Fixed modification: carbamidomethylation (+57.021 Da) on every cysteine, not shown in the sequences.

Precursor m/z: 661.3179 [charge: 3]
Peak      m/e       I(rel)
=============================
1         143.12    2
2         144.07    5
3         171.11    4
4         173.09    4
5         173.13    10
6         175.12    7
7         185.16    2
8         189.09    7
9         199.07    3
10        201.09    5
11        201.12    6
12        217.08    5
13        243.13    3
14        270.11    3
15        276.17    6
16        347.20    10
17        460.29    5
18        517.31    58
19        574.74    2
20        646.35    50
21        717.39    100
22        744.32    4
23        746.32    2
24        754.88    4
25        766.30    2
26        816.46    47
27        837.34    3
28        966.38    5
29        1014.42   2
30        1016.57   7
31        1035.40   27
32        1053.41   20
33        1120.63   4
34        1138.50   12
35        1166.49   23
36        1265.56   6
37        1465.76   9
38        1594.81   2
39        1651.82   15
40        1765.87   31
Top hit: DTNGENIAESLVAEGLATR plus a sodium ion in place of a proton (+21.982 Da), site not determined, 90%
Protein's organism: Mus musculus
Precursor neutral mass: 1980.932 Da
Marked peaks: 717.39: y7, 517.31: y5, 646.35: y6, 816.46: y8, 1765.87: y17, 1035.40: b10-H2O, 1166.49: b11, 1053.41: b10, 1651.82: y16, 1138.50: a11, 173.13: internal SL-CO, 347.20: y3, 1465.76: y14, 175.12: y1, 189.09: a2, 1016.57: y10, 276.17: y2, 201.12: internal SL, 1265.56: b12, 460.29: y4, 966.38: b9, 217.08: b2, 201.09: internal AE, 171.11: internal VA, 744.32: b7, 173.09: internal AT, 199.07: b2-H2O, 143.12: internal VA-CO, 1594.81: y15

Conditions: The sample was taken from Mus musculus. The sample: material: RNA pull-down eluate from differentiated neuronal cell lysate; extract: desthiobiotinylated RNA affinity purification. Digest: trypsin. The instrument was Q Exactive HF. Fragment m/z values are singly charged equivalents where a charge could be assigned, and as recorded otherwise.